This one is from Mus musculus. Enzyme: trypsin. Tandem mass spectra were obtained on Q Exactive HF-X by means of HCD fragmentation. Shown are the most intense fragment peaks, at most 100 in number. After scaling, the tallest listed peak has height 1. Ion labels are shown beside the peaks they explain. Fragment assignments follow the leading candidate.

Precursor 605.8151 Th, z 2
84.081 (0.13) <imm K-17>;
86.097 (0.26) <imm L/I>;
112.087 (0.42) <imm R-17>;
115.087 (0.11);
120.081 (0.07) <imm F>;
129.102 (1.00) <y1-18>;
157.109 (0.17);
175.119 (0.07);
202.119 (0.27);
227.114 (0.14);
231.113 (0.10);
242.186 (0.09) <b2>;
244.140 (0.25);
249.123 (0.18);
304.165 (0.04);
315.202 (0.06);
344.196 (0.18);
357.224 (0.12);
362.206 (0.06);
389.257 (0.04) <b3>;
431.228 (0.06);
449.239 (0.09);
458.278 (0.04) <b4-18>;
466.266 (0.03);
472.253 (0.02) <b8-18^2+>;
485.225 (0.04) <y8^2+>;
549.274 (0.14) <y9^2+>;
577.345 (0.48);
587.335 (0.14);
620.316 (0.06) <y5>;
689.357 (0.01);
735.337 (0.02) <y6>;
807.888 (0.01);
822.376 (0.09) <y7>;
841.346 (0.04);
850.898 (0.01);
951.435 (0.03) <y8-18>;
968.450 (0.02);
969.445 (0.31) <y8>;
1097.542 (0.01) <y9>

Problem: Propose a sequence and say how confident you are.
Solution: IKFSDDRVCK, probability 0.99

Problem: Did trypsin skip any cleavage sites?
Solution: 2, namely after K2 and R7.

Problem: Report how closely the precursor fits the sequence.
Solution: We calculate m/z 605.8161, so the error is -1.6 ppm.